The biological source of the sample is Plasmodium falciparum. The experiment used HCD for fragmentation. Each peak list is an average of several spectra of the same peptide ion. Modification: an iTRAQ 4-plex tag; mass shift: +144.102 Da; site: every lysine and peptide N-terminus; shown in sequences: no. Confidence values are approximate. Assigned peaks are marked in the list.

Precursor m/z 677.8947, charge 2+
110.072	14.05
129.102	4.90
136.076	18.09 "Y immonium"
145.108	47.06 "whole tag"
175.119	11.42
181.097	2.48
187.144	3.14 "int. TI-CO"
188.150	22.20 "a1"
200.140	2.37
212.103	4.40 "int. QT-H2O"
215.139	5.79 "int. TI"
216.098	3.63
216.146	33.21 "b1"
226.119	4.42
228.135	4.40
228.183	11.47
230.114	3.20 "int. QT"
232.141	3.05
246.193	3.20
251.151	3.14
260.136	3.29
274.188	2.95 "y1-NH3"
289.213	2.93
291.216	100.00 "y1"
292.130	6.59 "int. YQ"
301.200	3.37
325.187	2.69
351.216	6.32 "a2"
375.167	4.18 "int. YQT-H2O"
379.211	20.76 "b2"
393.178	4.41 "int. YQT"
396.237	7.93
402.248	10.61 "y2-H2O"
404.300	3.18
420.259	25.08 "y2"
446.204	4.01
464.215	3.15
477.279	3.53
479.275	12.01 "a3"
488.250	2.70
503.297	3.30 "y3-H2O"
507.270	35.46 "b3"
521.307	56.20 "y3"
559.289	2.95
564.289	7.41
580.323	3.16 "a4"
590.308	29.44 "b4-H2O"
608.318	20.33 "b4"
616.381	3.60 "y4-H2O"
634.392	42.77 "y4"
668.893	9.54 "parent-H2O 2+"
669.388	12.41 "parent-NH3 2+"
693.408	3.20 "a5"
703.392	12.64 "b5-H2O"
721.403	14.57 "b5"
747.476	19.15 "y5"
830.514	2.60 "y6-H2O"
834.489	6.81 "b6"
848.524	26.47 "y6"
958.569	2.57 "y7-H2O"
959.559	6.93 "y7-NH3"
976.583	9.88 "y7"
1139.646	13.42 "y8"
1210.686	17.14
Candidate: AYQTIITEK
Match probability: 99%
Explained intensity: 83% | Backbone bonds with an ion: 8 of 8 | Order not fixed by the main ion series: none